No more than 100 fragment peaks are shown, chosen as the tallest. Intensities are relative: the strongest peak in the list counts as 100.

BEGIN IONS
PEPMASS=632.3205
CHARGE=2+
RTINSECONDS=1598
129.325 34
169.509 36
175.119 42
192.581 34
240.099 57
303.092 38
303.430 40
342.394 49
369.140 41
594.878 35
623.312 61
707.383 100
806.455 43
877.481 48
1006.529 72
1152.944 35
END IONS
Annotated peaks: y1 175.119, y5 707.383, y6 806.455, y7 877.481, y8 1006.529, b2-H2O 240.099, b3-H2O 369.140, precursor-H2O^2 623.312
Assignment: EQEAVFQKER
P(correct): 0.99
Not ruled out: n/a
Elemental formula: C54H86N16O19; Calculated mass: 1262.6255 Da; Error: +0.7 ppm; Bond coverage: 5 of 9; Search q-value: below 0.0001; Neutral mass: 1262.626 Da

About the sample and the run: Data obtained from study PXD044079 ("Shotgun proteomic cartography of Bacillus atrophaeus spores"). Organism(s): Bacillus atrophaeus ATCC 9372. Conditions of this sample: strain: ATCC 9372; material: spores; extract: SDS-PAGE single band, trypsin digest. The protease here was trypsin. Source instrument: Q Exactive HF.